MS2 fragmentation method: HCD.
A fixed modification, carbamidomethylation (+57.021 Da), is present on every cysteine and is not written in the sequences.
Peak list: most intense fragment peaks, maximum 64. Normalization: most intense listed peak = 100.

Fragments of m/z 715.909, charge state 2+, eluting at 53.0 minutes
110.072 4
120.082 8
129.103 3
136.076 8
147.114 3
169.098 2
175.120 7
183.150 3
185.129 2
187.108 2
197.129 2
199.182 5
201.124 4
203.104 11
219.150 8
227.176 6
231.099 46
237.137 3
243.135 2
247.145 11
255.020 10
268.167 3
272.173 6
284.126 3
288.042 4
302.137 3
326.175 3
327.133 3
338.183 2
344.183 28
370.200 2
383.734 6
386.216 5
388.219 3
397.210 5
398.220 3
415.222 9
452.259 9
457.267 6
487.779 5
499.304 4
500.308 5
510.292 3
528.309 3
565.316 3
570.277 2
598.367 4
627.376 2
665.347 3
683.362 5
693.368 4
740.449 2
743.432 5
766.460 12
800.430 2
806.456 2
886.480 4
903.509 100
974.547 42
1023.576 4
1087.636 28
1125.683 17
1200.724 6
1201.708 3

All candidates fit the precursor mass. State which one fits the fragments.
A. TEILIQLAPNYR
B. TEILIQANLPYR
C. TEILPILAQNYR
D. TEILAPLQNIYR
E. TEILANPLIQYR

Option D. Matched b and y ions per candidate: 9 for A, 9 for B, 9 for C, 15 for D and 12 for E.

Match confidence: almost certain
Fragment annotation:
175.120,y(1)
338.183,y(2)
565.316,y(4)
693.368,y(5)
806.456,y(6)
903.509,y(7)
452.259,y(7)²⁺
974.547,y(8)
487.779,y(8)²⁺
1087.636,y(9)
1200.724,y(10)
231.099,b(2)
344.183,b(3)
457.267,b(4)
528.309,b(5)
886.480,y(7)-NH3
326.175,b(3)-H2O
510.292,b(5)-H2O
203.104,a(2)
500.308,a(5)
169.098,internal-AP
185.129,internal-LA
199.182,internal-IL-CO
227.176,internal-IL
243.135,internal-EI
136.076,Y immonium